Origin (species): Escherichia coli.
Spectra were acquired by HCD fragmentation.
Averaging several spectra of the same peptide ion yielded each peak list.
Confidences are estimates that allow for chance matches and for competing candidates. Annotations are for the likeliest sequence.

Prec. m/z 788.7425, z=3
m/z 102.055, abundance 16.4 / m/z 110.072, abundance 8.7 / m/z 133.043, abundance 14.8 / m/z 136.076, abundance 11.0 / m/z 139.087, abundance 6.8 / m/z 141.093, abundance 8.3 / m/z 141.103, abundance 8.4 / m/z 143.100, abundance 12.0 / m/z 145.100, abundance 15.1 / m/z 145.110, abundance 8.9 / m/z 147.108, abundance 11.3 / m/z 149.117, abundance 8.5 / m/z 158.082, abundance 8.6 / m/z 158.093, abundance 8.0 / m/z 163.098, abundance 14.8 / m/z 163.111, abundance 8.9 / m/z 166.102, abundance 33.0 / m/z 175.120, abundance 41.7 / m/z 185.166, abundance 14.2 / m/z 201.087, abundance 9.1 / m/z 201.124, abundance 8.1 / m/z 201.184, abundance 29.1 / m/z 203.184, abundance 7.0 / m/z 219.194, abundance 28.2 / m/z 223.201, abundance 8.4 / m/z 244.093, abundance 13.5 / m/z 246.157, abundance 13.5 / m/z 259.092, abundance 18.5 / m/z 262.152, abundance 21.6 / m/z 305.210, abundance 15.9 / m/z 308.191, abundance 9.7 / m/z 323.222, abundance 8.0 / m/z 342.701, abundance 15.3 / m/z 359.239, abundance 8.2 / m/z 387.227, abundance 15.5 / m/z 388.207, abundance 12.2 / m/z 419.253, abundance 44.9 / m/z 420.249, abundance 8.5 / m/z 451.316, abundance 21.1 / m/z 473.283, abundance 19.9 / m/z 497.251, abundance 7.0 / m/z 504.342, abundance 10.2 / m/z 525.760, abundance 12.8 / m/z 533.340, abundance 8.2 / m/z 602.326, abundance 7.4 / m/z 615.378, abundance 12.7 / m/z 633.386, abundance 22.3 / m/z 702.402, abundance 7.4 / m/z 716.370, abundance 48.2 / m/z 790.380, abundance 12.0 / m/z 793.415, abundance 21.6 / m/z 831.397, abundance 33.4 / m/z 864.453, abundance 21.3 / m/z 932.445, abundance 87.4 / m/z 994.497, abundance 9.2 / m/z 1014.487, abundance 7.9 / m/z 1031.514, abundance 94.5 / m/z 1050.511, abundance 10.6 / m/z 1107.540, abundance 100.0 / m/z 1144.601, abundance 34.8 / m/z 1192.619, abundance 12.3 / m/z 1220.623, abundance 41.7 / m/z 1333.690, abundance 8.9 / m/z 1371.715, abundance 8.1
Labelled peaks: [(175.120, "y_1 +R"), (246.157, "y_2 +A"), (359.239, "y_3 +L"), (473.283, "y_4 +N"), (602.326, "y_5 +E"), (716.370, "y_6 +N"), (831.397, "y_7 +D"), (932.445, "y_8 +T"), (1031.514, "y_9 +V"), (1144.601, "y_10 +I"), (1371.715, "y_13 +GGL"), (419.253, "b_1 +(itraq8)-N"), (633.386, "b_3 +IT"), (793.415, "b_4 +C(cam)"), (864.453, "b_5 +A"), (1050.511, "b_7 +EG"), (1107.540, "b_8 +G"), (1220.623, "b_9 +L"), (1333.690, "b_10 +I"), (158.093, "y_1-NH3"), (1014.487, "y_9-NH3"), (615.378, "b_3-H2O"), (504.342, "a_2"), (1192.619, "a_9"), (201.087, "int AE"), (201.124, "int VT"), (244.093, "int NE"), (102.055, "imm(E)"), (133.043, "imm(C(cam))"), (305.210, "intact tag"), (420.249, "b_1 isotope")]
Top candidate: (itraq8)-NITC(cam)AEGGLIVTDNENLAR [99%]
Chemical formula: C91[13C]7H166N29[15N]O35S
Calculated mass: 2363.2058 Da
Bonds covered: 17 of 18
Protein's organism: Escherichia coli